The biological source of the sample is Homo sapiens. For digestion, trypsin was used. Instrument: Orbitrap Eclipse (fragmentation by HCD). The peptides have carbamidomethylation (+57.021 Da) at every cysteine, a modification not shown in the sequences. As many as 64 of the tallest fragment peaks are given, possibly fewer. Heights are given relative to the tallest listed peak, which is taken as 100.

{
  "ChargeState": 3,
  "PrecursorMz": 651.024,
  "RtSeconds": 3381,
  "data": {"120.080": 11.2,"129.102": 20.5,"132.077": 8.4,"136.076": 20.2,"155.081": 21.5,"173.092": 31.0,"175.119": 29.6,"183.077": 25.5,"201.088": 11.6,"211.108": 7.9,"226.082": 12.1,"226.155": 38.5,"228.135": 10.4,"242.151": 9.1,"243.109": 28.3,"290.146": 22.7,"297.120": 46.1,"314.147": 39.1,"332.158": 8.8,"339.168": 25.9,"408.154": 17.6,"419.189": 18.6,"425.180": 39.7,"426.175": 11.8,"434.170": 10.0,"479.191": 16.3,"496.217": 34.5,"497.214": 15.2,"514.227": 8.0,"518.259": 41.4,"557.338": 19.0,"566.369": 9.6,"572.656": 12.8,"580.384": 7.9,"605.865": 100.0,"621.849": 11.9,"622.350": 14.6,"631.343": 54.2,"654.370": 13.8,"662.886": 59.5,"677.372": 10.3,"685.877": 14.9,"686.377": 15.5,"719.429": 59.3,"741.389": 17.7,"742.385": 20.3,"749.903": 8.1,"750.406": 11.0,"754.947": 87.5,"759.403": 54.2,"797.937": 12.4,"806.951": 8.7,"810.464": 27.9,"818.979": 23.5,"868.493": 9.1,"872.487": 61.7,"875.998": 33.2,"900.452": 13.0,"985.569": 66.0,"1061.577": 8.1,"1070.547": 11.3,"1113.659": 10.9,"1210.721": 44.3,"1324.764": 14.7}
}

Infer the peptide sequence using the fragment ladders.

The precursor ion (m/z 651.024, charge 3+) has a neutral mass of 1950.050 Da.

y ions: C-terminus first, starting mass water plus a proton (19.018):
y1 175.119: +156.101 = R
y2 290.146: +115.027 = D
y3 419.189: +129.043 = E
y4 518.259: +99.070 = V
y5 631.343: +113.084 = L/I
y6 759.403: +128.060 = Q
y7 872.487: +113.084 = L/I
y8 985.569: +113.082 = L/I
y9 1113.659: +128.090 = K
y10 1210.721: +97.062 = P
y11 1324.764: +114.043 = N
From the last y ion to the intact peptide (MH+): 626.29 = a gap that this step does not resolve

b series read N-terminus first; origin at a proton (1.007):
b2 201.088: +200.081 = possibly A + E (order not shown)
b ion 514.227: +313.139 = a gap that this step does not resolve

From b 514.227, y 1324.764 and the neutral mass: 113.07 = L/I

What the steps support is [gap 200.081][gap 313.139]LNPKLLQLVEDR; they leave the rest open. L stands for leucine or isoleucine, which have the same mass.

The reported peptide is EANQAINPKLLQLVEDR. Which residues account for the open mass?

The gap of 200.081 is EA, calculated 200.080.
The gap of 313.139 is NQA, calculated 313.139.
Its calculated mass is 1950.053 Da, and the precursor gives 1950.050.

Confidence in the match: confident, 99%
Marked peaks:
173.092 → a2+
175.119 → y1+
183.077 → b2-H2O+
201.088 → b2+
226.155 → internal PK
228.135 → internal IN
242.151 → internal LQ
243.109 → internal NQ
290.146 → y2+
297.120 → b3-H2O+
314.147 → internal ANQ
419.189 → y3+
425.180 → b4-H2O+
496.217 → b5-H2O+
514.227 → b5+
518.259 → y4+
557.338 → y9++
580.384 → internal PKLLQ
605.865 → y10++
631.343 → y5+
654.370 → y11-NH3++
662.886 → y11++
719.429 → y12++
741.389 → y6-H2O+
754.947 → y13++
759.403 → y6+
810.464 → y14-NH3++
818.979 → y14++
872.487 → y7+
875.998 → y15++
985.569 → y8+
1061.577 → b10-H2O+
1113.659 → y9+
1210.721 → y10+
1324.764 → y11+